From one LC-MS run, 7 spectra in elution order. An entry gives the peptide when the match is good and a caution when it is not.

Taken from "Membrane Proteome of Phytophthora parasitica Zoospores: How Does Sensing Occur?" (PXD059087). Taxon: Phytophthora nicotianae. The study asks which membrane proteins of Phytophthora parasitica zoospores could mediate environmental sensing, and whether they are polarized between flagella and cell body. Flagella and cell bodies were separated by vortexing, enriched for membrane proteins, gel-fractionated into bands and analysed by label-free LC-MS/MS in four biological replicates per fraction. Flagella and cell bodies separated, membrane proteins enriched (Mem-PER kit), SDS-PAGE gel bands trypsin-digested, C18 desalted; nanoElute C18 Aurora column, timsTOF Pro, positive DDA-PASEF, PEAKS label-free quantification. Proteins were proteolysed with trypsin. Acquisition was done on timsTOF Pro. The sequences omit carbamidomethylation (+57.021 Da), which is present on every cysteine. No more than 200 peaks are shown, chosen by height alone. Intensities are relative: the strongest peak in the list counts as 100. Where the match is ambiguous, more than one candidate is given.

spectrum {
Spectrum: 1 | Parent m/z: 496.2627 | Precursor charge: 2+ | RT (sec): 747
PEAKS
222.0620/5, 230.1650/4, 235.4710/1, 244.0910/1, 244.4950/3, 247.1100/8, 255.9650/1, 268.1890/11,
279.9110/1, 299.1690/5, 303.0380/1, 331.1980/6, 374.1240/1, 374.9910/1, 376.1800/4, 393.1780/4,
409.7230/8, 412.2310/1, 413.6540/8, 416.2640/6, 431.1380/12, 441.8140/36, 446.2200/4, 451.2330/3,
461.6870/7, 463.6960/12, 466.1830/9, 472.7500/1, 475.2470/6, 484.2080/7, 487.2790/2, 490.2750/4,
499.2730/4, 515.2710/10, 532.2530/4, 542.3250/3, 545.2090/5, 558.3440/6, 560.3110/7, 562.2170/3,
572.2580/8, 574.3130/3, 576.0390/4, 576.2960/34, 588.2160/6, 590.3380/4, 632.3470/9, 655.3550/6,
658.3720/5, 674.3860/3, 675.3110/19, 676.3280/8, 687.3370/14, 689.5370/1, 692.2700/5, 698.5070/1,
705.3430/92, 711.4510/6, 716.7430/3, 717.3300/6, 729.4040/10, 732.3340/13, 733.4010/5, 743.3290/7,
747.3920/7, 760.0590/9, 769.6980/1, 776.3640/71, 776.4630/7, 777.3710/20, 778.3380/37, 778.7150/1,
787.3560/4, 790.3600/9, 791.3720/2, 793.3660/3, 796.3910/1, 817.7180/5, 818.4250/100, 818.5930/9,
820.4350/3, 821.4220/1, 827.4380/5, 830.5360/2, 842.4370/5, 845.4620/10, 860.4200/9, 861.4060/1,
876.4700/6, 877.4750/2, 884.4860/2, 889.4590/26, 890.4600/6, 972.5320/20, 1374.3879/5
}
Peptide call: no peptide assigned
Precursor neutral mass: 990.511 Da

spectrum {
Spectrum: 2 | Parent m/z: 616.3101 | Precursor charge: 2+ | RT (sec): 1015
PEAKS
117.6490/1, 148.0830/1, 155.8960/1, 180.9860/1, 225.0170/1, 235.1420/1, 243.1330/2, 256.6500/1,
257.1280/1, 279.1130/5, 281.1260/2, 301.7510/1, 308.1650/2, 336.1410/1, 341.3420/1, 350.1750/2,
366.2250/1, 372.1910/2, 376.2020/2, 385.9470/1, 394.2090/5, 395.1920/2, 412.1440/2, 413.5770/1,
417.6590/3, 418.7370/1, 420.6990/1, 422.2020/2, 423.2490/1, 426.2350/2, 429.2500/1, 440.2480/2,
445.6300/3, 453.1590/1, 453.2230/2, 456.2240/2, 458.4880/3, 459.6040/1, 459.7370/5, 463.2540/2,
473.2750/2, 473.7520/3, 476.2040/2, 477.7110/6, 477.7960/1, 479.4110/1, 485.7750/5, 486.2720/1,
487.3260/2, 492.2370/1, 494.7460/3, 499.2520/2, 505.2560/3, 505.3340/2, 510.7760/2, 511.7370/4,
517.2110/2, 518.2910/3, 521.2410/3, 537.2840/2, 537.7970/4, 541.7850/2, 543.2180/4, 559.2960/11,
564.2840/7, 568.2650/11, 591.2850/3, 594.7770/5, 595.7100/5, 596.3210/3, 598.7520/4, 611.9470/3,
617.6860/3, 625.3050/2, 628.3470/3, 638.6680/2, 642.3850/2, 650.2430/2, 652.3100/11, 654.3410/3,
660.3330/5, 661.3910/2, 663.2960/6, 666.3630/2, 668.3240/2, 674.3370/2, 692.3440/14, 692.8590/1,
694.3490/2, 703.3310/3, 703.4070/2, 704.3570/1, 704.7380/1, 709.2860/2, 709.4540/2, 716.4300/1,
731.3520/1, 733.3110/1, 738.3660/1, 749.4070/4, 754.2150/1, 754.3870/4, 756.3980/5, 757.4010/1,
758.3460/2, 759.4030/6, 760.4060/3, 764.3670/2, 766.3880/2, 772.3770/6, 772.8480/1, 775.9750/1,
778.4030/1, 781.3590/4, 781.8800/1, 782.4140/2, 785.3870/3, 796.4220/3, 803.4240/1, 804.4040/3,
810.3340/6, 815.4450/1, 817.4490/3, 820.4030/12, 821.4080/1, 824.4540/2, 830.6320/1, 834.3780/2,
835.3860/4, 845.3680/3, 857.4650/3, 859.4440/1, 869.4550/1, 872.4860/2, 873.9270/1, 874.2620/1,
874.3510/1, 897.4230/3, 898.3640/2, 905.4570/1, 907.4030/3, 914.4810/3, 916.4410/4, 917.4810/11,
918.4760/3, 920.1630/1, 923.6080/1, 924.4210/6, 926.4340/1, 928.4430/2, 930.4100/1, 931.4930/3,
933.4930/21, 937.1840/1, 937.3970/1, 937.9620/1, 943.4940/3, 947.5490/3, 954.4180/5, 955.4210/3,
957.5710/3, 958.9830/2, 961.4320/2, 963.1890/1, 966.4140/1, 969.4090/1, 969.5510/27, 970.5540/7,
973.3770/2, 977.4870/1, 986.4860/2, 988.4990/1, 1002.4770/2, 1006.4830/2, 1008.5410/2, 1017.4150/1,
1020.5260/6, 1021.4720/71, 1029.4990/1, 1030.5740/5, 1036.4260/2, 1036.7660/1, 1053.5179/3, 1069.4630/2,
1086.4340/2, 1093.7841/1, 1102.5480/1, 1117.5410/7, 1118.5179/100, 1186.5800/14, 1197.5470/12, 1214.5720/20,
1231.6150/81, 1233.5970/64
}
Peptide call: not identified
Precursor neutral mass: 1230.606 Da

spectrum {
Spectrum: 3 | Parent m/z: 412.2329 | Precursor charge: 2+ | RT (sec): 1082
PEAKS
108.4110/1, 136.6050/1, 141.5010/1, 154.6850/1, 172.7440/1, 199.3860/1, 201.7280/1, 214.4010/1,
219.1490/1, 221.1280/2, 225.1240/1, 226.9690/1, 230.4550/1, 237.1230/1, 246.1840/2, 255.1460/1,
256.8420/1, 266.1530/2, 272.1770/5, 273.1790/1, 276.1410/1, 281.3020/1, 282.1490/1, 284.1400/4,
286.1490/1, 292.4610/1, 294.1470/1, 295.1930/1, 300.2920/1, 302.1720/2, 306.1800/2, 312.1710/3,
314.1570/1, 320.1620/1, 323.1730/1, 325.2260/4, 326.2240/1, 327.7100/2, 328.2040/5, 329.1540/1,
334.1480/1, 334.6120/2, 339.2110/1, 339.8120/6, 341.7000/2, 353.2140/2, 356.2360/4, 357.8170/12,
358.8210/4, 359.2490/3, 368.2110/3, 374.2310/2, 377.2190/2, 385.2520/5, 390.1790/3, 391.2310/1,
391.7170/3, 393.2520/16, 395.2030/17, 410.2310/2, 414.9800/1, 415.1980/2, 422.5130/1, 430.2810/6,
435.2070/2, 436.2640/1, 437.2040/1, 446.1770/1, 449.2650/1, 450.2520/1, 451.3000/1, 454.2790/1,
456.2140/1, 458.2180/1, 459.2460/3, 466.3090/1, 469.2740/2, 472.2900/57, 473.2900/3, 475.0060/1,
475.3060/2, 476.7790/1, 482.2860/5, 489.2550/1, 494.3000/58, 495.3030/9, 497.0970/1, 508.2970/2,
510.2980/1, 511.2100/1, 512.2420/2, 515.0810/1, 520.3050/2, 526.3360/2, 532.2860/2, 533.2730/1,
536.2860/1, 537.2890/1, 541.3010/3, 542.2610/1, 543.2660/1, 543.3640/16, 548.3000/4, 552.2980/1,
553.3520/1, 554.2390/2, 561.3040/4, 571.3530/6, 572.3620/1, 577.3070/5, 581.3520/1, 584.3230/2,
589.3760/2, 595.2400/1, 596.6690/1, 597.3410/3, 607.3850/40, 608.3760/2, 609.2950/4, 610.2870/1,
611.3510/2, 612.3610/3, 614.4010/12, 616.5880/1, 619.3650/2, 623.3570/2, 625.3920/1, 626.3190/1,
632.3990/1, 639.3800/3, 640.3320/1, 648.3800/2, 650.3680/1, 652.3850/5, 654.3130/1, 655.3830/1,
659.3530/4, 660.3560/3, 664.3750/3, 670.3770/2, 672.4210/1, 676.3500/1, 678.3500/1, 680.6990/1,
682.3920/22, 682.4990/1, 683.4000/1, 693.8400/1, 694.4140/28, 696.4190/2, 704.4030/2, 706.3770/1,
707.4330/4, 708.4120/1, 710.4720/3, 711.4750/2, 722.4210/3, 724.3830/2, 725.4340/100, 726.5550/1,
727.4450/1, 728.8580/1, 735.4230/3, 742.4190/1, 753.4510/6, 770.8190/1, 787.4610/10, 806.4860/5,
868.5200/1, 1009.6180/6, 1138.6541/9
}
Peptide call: ESLTFVK
Assignment confidence: 80%
Close rivals: something else (prob. 20%)
Precursor neutral mass: 822.451 Da
Fragment matches: y2 (246.1840); y3 (393.2520); y4 (494.3000); y5 (607.3850); y6 (694.4140); y5-H2O (589.3760); y5-H2O++ (295.1930); a3 (302.1720); y4 iso1 (495.3030)

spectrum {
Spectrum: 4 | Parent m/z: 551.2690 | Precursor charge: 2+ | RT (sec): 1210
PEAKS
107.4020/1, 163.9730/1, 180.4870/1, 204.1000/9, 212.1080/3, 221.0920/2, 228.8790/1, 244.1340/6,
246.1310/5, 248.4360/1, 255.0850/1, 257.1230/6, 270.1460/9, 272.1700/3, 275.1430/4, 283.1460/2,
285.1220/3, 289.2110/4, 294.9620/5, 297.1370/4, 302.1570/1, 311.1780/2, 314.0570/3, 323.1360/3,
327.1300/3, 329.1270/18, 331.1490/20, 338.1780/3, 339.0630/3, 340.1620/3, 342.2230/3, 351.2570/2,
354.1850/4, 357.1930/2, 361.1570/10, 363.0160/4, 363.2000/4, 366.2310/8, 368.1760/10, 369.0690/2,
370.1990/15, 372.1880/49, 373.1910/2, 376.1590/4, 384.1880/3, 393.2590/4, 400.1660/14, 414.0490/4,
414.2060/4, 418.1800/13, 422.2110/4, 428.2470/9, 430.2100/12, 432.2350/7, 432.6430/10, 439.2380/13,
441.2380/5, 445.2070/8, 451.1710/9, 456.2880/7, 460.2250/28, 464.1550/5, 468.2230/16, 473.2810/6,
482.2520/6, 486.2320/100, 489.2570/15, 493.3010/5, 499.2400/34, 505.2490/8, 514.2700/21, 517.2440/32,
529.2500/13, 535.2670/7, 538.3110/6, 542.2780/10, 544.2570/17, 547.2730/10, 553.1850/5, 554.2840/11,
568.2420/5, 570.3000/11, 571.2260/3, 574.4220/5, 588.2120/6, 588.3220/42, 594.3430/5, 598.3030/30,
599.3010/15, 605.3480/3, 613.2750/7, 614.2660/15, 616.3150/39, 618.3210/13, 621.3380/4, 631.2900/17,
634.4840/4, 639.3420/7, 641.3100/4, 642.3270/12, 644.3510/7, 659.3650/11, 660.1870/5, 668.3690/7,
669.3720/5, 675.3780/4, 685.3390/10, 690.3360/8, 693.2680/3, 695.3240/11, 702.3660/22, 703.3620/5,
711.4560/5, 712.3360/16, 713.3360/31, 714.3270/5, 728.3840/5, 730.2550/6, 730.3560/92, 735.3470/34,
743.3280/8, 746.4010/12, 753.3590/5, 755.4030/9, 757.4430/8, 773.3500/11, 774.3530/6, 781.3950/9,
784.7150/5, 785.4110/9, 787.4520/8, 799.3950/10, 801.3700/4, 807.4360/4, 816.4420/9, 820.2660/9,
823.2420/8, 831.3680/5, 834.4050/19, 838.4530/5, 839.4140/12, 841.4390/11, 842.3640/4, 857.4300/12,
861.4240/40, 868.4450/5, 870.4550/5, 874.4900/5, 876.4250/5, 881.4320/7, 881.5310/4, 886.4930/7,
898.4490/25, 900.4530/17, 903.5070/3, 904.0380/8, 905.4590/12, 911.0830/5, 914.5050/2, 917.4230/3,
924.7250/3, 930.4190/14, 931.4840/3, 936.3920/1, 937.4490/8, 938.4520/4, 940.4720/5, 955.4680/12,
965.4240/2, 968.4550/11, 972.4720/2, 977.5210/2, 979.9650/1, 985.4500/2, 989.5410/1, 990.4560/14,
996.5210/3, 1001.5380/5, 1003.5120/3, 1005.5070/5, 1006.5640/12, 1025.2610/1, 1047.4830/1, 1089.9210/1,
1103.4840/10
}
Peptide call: unknown
Precursor neutral mass: 1100.523 Da

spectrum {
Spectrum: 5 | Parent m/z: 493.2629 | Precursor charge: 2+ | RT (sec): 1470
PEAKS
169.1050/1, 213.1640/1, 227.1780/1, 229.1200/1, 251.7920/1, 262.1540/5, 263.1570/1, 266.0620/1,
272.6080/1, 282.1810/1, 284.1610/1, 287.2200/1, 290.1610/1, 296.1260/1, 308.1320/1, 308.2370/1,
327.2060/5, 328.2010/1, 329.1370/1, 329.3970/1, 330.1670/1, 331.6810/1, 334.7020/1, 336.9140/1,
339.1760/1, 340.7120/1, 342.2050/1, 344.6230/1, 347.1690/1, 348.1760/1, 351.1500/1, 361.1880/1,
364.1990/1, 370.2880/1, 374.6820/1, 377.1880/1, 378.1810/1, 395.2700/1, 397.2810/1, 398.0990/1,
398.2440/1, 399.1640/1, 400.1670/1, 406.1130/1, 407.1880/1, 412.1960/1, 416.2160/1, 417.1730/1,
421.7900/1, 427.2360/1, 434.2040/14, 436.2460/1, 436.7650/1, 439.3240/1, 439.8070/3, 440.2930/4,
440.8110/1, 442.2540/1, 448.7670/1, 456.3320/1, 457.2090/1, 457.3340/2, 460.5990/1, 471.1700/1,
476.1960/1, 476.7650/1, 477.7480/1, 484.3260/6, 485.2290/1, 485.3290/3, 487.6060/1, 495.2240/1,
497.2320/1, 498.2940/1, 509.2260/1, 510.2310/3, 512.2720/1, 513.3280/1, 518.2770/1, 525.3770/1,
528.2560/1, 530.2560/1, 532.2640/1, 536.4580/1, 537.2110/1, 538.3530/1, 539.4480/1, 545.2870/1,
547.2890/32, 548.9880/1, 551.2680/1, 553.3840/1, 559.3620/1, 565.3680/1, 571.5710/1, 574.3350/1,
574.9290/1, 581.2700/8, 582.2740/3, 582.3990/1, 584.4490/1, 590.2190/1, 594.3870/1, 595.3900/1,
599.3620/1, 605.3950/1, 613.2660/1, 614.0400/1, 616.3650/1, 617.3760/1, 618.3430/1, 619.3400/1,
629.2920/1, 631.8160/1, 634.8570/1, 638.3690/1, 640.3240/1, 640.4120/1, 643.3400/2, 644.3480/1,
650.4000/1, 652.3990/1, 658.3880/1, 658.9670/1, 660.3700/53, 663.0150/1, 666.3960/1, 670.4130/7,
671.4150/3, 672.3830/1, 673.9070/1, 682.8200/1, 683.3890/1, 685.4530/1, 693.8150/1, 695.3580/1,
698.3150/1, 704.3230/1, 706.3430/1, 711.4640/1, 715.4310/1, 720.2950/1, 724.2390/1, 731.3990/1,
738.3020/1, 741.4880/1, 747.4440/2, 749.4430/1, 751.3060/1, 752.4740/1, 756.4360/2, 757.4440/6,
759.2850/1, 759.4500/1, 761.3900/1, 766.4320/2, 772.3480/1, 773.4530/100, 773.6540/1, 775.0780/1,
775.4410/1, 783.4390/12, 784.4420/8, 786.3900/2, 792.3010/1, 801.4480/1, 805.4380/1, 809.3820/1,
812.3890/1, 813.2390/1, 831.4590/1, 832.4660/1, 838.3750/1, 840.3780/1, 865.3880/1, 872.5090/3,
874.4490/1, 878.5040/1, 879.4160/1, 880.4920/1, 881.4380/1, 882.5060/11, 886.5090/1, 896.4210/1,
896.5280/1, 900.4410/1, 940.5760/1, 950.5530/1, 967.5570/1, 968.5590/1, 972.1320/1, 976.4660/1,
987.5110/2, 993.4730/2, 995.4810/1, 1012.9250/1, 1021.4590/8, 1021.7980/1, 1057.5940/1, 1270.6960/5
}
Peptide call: no reliable match
Precursor neutral mass: 984.511 Da

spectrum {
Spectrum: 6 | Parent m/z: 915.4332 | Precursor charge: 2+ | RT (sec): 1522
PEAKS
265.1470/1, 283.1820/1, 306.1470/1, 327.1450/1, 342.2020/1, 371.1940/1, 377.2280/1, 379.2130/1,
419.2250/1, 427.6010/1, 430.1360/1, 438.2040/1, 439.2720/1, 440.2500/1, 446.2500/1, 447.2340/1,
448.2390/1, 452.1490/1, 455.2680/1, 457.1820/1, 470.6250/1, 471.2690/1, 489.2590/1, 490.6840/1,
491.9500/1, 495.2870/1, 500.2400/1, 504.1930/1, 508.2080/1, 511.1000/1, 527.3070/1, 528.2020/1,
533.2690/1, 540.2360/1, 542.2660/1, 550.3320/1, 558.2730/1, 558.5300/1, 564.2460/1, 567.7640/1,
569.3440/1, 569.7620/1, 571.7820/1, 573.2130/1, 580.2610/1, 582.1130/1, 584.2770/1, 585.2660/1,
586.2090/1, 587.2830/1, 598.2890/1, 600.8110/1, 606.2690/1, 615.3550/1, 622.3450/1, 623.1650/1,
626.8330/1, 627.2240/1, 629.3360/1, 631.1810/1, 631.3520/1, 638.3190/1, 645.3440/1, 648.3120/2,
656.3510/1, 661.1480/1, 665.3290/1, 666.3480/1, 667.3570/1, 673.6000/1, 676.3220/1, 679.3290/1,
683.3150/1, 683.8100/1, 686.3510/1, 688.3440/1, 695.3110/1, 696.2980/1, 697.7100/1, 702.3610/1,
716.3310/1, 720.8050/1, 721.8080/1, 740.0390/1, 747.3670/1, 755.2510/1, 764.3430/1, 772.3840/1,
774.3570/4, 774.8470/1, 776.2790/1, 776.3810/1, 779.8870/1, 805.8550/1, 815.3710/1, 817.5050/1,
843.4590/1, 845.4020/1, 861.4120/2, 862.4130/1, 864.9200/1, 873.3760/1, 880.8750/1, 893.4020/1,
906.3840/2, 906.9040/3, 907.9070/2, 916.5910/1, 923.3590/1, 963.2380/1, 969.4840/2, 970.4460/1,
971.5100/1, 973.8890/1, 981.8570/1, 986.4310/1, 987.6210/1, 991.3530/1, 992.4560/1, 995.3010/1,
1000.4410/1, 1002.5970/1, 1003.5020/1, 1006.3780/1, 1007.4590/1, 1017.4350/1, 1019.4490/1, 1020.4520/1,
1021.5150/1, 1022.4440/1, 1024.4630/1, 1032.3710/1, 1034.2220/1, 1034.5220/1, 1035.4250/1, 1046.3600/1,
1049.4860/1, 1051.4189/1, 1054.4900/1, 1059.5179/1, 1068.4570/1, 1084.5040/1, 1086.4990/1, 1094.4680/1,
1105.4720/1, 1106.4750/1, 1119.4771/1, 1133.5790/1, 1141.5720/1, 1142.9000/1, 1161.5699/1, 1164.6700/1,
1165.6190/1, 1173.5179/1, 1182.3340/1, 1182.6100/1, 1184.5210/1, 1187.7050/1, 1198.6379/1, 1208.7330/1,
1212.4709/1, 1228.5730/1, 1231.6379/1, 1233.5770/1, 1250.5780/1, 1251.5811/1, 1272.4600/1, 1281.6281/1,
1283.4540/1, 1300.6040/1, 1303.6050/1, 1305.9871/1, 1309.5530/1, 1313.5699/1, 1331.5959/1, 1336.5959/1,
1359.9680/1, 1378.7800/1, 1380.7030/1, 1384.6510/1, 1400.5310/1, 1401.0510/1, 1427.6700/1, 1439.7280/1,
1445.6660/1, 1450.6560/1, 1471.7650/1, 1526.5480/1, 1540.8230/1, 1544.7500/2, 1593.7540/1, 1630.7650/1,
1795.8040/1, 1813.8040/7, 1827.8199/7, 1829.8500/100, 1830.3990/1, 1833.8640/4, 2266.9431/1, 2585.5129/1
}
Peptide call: none found
Precursor neutral mass: 1828.852 Da

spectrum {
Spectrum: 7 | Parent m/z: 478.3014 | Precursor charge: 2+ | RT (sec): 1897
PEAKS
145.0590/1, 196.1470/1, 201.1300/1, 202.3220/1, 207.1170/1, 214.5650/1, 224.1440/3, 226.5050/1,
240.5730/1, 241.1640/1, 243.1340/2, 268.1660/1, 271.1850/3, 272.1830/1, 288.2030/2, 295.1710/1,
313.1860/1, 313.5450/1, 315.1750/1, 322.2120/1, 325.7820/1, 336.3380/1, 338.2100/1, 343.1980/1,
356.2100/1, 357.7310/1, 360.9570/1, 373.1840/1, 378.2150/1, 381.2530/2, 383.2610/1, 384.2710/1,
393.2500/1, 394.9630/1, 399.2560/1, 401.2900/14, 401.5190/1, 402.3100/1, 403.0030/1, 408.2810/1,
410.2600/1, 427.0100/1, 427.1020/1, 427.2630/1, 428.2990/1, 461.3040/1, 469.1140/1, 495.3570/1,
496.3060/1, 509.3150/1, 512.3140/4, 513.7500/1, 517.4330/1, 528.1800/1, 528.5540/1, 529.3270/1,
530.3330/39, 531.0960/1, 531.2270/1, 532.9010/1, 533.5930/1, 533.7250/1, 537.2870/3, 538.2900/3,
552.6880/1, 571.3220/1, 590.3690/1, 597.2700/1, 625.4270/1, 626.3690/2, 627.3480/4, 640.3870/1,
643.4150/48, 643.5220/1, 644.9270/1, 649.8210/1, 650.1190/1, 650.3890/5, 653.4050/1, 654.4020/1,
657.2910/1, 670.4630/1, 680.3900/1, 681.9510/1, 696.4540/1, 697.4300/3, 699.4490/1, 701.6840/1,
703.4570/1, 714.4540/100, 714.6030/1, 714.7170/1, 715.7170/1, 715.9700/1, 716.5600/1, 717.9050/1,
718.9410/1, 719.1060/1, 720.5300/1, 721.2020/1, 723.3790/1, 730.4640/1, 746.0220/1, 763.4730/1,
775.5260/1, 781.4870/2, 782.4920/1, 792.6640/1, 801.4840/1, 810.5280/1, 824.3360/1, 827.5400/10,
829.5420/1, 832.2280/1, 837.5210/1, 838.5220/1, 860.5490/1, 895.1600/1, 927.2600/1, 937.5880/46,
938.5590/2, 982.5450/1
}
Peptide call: QLALELLR
Assignment confidence: 99%
Explained intensity: 67%
Precursor neutral mass: 954.588 Da
Fragment matches: y2 (288.2030); y3 (401.2900); y4 (530.3330); y5 (643.4150); y5++ (322.2120); y6 (714.4540); y6++ (357.7310); y7 (827.5400); b3 (313.1860); b7 (781.4870); y6-NH3 (697.4300); b6-H2O (650.3890); b7-H2O (763.4730); int LE (243.1340); b7 iso1 (782.4920)